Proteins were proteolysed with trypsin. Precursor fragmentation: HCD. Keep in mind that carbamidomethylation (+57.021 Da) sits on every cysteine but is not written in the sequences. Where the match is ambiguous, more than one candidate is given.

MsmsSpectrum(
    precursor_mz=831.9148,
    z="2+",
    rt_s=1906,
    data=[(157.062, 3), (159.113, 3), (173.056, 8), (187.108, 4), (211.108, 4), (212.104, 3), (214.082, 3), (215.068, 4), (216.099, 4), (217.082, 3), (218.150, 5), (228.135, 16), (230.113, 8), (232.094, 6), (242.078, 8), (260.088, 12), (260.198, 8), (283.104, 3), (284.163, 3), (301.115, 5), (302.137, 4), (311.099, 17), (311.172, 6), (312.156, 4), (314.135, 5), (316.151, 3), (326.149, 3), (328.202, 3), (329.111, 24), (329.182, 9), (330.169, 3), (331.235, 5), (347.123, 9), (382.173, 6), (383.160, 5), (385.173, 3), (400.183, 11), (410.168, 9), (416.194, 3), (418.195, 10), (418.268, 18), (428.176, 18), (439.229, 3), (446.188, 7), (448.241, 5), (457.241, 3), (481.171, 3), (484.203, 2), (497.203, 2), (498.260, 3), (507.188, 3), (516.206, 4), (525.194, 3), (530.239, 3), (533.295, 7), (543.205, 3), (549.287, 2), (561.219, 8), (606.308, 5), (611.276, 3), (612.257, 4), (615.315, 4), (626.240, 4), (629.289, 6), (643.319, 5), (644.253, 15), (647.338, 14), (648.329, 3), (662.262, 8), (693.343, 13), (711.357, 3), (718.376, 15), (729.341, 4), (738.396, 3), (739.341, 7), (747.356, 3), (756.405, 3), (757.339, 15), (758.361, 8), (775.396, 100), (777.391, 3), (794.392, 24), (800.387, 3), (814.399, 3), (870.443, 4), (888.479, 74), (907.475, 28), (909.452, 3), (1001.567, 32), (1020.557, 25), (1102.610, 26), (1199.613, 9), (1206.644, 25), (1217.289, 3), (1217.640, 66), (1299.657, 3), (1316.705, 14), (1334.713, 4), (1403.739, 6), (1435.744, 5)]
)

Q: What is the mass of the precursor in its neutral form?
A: With 1.00728 as the proton mass, (m/z − 1.00728) × 2 = 1661.815 Da.

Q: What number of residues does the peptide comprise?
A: 17 residues in total.

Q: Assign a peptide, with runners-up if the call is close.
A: N[Deamidated]GSSVDTLLGANDSALK 99%

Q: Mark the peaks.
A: 159.113 = int(SV-CO) | 173.056 = b2 | 187.108 = int(SV) | 217.082 = int(DT) | 232.094 = a3 | 242.078 = b3-H2O | 260.088 = b3 | 260.198 = y2 | 301.115 = int(AND) | 302.137 = int(SVD) | 312.156 = int(DTL-H2O) | 316.151 = int(VDT) | 329.111 = b4-H2O | 330.169 = int(DTL) | 331.235 = y3 | 347.123 = b4 | 418.195 = a5 | 418.268 = y4 | 428.176 = b5-H2O | 446.188 = b5 | 533.295 = y5 | 543.205 = b6-H2O | 561.219 = b6 | 644.253 = b7-H2O | 647.338 = y6 | 662.262 = b7 | 718.376 = y7 | 757.339 = b8-H2O | 758.361 = y8-NH3 | 775.396 = y8 | 888.479 = y9 | 1001.567 = y10 | 1102.610 = y11 | 1217.640 = y12 | 1316.705 = y13 | 1403.739 = y14

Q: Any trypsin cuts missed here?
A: No.

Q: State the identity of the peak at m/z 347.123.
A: The signal at m/z 347.123 corresponds to b4, namely the first 4 residues (NGSS), charge 1+.

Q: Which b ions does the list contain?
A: b2, b3, b4, b5, b6 and b7.